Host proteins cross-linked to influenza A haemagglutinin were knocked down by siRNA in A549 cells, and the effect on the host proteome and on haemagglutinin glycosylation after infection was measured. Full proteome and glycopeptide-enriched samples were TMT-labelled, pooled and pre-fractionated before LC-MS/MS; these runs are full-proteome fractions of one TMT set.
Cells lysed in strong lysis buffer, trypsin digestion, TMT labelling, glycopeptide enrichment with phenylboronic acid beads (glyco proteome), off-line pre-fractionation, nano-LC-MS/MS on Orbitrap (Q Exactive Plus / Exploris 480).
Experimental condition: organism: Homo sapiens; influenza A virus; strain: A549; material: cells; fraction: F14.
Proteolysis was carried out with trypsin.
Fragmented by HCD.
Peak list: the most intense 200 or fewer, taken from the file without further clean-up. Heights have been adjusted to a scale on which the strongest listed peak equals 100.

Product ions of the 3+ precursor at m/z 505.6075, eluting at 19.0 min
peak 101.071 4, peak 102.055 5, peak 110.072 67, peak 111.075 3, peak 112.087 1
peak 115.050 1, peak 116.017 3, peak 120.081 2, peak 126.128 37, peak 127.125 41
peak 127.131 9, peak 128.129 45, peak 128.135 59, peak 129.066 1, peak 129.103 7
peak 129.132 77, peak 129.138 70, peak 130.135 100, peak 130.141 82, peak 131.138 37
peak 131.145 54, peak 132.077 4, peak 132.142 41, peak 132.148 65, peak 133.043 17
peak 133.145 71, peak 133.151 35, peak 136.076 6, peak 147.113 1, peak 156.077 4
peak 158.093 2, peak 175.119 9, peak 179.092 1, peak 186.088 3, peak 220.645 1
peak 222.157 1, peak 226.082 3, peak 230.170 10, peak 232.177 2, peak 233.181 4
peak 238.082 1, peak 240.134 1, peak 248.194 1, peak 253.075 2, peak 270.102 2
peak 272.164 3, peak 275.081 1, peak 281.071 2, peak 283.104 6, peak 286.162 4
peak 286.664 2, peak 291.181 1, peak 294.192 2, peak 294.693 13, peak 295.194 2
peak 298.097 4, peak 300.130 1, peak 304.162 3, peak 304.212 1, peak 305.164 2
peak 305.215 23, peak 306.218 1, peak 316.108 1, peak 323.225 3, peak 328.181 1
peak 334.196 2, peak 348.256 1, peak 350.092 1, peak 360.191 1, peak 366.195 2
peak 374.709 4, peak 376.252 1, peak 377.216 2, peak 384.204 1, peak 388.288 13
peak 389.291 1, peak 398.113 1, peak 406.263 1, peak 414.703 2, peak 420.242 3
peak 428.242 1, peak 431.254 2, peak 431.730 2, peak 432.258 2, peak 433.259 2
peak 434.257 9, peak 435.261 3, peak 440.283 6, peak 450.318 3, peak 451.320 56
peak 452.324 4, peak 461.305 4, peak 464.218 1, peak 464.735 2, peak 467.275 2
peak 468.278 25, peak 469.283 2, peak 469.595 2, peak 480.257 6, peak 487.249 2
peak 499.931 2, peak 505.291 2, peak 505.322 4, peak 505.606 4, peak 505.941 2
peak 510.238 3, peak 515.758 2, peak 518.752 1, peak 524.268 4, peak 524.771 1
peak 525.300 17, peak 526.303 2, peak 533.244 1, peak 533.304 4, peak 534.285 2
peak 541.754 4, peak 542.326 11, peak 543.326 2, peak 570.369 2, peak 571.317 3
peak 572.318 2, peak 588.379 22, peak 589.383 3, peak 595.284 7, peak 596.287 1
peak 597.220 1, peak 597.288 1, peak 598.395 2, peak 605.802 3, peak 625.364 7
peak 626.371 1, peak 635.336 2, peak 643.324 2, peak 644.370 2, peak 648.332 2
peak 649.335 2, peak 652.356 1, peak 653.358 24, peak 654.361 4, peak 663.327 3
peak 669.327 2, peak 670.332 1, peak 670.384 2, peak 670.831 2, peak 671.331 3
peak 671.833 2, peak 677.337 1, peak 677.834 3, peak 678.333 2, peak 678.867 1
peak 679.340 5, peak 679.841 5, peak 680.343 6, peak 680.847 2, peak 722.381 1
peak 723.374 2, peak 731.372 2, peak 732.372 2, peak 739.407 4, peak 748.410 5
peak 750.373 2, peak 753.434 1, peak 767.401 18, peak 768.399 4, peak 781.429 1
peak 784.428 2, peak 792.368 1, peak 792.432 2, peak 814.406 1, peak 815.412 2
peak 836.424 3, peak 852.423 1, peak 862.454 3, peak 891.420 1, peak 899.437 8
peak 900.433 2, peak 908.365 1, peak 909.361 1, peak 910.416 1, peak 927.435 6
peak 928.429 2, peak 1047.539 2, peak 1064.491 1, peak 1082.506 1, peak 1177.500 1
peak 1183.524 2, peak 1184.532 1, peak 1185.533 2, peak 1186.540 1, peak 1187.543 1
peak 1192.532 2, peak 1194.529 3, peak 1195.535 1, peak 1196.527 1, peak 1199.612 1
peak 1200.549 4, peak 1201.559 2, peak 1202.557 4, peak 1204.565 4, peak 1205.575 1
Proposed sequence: [TMTpro]-YGQNC[Carbamidomethyl]HK[TMTpro], 99%
PTMs: a TMTpro tag on the N-terminus, carbamidomethylation on C5 and a TMTpro tag on K7; Chemical formula: C53[13C]14H105N15[15N]4O18S; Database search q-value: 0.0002; Protein: Protein phosphatase 1G (PPM1G, O15355); Location: 160-166; Species: Homo sapiens; Neutral mass: 1513.801 Da
Annotation:
Q immonium 101.07
H immonium 110.07
H immonium M+1 111.08
reporter ion 126.13
reporter ion 127.13
reporter ion 127.13
reporter ion 128.13
reporter ion 128.14
reporter ion 129.13
reporter ion 129.14
reporter ion 130.14
reporter ion 130.14
reporter ion 131.14
reporter ion 131.15
reporter ion 132.14
reporter ion 132.15
C(cam) immonium 133.04
reporter ion 133.15
reporter ion 133.15
Y immonium 136.08
int. GQ-CO 158.09
int. GQ 186.09
int. C[Carbamidomethyl]H-CO 270.10
int. NC[Carbamidomethyl] 275.08
y2++ 294.69
y2++ M+1 295.19
int. C[Carbamidomethyl]H 298.10
int. GQN 300.13
cleaved tag 305.22
cleaved tag M+1 306.22
y3-NH3++ 366.20
y3++ 374.71
y4++ 431.73
a1 440.28
y1 451.32
y1 M+1 452.32
b1 468.28
b1 M+1 469.28
y5-NH3++ 487.25
precursor-NH3+++ 499.93
precursor+++ 505.61
precursor+++ M+1 505.94
y6-NH3++ 515.76
y6++ 524.27
y6++ M+1 524.77
b2 525.30
b2 M+1 526.30
y2-H2O 570.37
y2 588.38
y2 M+1 589.38
a3 625.36
a3 M+1 626.37
b3 653.36
b3 M+1 654.36
a4 739.41
y3 748.41
b4-NH3 750.37
b4 767.40
b4 M+1 768.40
y4 862.45
a5 899.44
a5 M+1 900.43
b5 927.44
y6 1047.54
b6 1064.49